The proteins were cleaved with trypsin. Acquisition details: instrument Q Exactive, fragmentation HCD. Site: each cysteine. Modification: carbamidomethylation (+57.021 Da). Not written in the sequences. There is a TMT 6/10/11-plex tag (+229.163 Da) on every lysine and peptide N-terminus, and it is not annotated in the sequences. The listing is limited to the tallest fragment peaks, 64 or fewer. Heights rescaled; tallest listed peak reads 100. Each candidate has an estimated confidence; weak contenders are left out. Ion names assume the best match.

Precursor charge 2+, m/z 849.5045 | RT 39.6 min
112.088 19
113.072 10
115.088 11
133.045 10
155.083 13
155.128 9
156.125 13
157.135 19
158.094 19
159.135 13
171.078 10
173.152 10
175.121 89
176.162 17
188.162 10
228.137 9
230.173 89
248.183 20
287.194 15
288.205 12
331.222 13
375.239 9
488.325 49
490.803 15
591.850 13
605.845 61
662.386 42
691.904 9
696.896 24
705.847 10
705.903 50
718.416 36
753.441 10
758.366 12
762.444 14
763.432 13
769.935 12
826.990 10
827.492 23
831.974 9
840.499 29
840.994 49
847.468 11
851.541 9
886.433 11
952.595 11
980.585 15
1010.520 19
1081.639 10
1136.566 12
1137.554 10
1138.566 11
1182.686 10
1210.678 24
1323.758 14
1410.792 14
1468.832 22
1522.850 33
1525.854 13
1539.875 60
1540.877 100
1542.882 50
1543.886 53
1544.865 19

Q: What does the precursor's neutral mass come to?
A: 1696.994 Da, obtained as 2 × (m/z − 1.00728).

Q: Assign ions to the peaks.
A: y1 = 175.121 | y2 = 288.205 | y3 = 375.239 | y4 = 488.325 | y6 = 718.416 | y7 = 847.468 | y8 = 1010.520 | b1 = 331.222 | b3 = 851.541 | b4 = 980.585 | b5 = 1081.639 | b6 = 1210.678 | b6 2+ = 605.845 | b7 = 1323.758 | b7 2+ = 662.386 | b8 = 1410.792 | b8 2+ = 705.903 | b9 2+ = 762.444 | y1-NH3 = 158.094 | b8-H2O 2+ = 696.896 | b9-H2O 2+ = 753.441 | a4 = 952.595 | a6 = 1182.686 | parent-H2O 2+ = 840.499 | parent-NH3 2+ = 840.994 | immonium R-NH3 = 112.088 | intact tag = 230.173

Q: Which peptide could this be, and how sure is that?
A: TKYETELSLR [almost certain]

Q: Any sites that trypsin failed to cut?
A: Cleavage was missed after K2, for a total of 1.

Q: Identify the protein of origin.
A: Keratin, type I cuticular Ha6 (Krt36, B1AQ75, Mus musculus), residues 180 to 189; it is shared, with other genes numbering 1.

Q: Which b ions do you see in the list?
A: b1, b3, b4, b5, b6, b7, b8 and b9.

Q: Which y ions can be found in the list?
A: y1, y2, y3, y4, y6, y7 and y8.